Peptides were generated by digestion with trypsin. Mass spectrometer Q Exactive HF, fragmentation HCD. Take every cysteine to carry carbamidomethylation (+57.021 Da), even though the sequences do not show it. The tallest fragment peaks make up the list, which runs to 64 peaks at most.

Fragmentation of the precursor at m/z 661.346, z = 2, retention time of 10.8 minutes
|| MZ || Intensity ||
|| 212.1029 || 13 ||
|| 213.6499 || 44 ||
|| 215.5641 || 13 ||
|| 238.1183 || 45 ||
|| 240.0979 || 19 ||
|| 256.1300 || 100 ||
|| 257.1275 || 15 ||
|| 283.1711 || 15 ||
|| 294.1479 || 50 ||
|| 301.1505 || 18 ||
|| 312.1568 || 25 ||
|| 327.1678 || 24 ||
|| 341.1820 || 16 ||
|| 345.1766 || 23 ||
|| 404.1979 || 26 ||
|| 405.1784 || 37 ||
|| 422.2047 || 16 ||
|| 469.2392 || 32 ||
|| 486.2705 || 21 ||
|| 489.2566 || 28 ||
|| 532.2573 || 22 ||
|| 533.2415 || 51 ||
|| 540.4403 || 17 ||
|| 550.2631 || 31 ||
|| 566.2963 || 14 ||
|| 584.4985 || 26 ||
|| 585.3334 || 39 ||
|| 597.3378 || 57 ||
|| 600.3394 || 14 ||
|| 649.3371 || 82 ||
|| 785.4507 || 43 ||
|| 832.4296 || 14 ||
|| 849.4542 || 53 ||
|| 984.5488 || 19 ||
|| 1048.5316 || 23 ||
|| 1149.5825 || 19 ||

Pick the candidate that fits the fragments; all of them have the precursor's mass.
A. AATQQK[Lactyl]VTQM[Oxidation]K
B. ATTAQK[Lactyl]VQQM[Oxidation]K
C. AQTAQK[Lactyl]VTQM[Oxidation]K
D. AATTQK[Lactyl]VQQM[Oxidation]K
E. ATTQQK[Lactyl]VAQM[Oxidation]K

Candidate B, ATTAQK[Lactyl]VQQM[Oxidation]K.

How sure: fairly confident, 90%
Ion assignments: {"b3-H2O": 256.1300, "y2": 294.1479, "internal-TAQ": 301.1505, "b4-H2O": 327.1678, "b4": 345.1766, "y3-H2O": 404.1979, "y3-NH3": 405.1784, "y3": 422.2047, "y7^2": 489.2566, "y4-H2O": 532.2573, "y4-NH3": 533.2415, "y4": 550.2631, "y9-H2O^2": 566.2963, "y5-CH4SO": 585.3334, "y5": 649.3371, "y6-CH4SO": 785.4507, "y6-NH3": 832.4296, "y6": 849.4542, "y8-CH4SO": 984.5488, "y8": 1048.5316, "y9": 1149.5825}